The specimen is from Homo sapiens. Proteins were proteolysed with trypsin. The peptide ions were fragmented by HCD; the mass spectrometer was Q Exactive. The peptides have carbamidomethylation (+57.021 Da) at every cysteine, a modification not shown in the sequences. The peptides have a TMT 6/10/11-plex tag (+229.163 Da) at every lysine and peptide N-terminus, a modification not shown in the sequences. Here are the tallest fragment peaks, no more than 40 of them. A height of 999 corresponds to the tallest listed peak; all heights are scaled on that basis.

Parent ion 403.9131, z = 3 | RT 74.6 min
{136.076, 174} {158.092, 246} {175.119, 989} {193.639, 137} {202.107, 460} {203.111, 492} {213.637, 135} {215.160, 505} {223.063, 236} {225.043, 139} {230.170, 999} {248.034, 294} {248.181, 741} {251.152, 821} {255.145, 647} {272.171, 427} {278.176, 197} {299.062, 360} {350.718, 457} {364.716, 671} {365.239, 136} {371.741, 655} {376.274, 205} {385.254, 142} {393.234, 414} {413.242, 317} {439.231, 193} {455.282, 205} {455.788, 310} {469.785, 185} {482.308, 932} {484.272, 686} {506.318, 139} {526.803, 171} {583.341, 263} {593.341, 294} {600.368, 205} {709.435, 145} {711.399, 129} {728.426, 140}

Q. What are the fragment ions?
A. y1 +R at 175.119, y2 +P at 272.171, y3 +L at 385.254, y4 +P at 482.308, y6 +VQ at 709.435, b1 2+ +R at 193.639, b2 2+ +D at 251.152, b3 +V at 600.368, b4 +Q at 728.426, b4 2+ at 364.716, b5 2+ +P at 413.242, b6 2+ +L at 469.785, y1-NH3 at 158.092, y2-NH3 at 255.145, y5-NH3 at 593.341, b2-NH3 at 484.272, b3-NH3 at 583.341, b4-NH3 at 711.399, cleaved tag at 230.170

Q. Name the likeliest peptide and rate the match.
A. {"RDVQPLPR": "firm, 99%"}